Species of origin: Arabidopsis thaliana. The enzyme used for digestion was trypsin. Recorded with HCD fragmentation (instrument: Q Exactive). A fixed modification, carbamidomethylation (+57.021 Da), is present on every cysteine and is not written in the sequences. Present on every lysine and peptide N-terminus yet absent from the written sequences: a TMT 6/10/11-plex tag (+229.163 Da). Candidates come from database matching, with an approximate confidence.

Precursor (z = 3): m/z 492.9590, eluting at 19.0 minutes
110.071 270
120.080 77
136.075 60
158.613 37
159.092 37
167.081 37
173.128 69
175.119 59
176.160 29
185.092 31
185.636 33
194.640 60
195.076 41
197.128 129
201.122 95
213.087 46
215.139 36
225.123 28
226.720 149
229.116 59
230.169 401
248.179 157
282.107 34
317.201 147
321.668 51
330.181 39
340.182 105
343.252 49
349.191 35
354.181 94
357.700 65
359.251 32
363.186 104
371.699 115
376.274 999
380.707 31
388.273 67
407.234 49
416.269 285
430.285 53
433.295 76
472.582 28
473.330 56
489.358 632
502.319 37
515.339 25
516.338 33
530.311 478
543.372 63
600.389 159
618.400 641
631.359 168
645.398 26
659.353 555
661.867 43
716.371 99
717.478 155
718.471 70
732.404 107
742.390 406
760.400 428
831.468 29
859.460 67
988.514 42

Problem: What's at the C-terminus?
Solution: Lysine (K).

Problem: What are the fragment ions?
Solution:
- y1, 376.27
- y3, 618.40
- y2, 489.36
- b4, 659.35
- b3, 530.31
- b5, 760.40
- b5-H2O, 742.39
- whole tag, 230.17
- b2, 416.27
- a4, 631.36
- y3-H2O, 600.39
- b1, 317.20
- a5, 732.40
- internal-TV, 201.12
- internal-TV-CO, 173.13
- a2, 388.27
- internal-VE, 229.12
- b7, 988.51
- a3, 502.32

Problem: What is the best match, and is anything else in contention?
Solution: SVNETVELK
Assignment confidence: almost certain, 99%

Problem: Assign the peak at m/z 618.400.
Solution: m/z: 618.400 | Ion: y3 | Description: the last 3 residues (ELK), charge 1+